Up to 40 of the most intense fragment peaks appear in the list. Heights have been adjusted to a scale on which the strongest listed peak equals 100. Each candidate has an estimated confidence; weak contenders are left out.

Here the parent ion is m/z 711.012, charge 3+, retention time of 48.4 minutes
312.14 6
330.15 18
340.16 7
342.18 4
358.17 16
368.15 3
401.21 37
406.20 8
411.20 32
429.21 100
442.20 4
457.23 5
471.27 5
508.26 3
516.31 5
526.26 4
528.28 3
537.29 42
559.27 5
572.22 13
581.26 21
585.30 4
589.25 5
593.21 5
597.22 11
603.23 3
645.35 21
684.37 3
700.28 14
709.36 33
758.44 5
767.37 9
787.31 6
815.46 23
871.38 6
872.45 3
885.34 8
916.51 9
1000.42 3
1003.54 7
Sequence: ASGGGVPTDEEQSTGLEREVL
Est. probability: 99%
Molecular formula: C87H143N25O37
Explained intensity: 54%
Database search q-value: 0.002
From protein: Cytochrome c oxidase subunit 5B, mitochondrial (Cadr_000029869, A0A5N4CDV7)
Protein positions: 32-52
Protein's organism: Camelus dromedarius
Neutral mass: 2130.014 Da
Order not fixed by the main ion series: A1-V6, T8-E10, R18-L21
Matched peaks:
| m/z | ion |
|---|---|
| 429.21 | b6 |
| 401.21 | a6 |
| 411.20 | b6-H2O |
| 815.46 | y7 |
| 645.35 | y5 |
| 700.28 | int. PTDEEQ |
| 572.22 | int. PTDEE |
| 916.51 | y8 |
| 1003.54 | y9 |
| 871.38 | b10 |
| 758.44 | y6 |
| 516.31 | y4 |
| 526.26 | b7 |
| 1000.42 | b11 |

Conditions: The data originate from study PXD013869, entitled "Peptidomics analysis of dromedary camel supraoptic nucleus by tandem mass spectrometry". The biological material was derived from Camelus dromedarius. Experimental condition: run type: fraction series; material: supraoptic nucleus; setting: winter; extract: aqueous 2,5-dihydroxybenzoic acid extract, C18 HPLC fraction. These are peptides measured without any protease digest. Instrument | impact HD.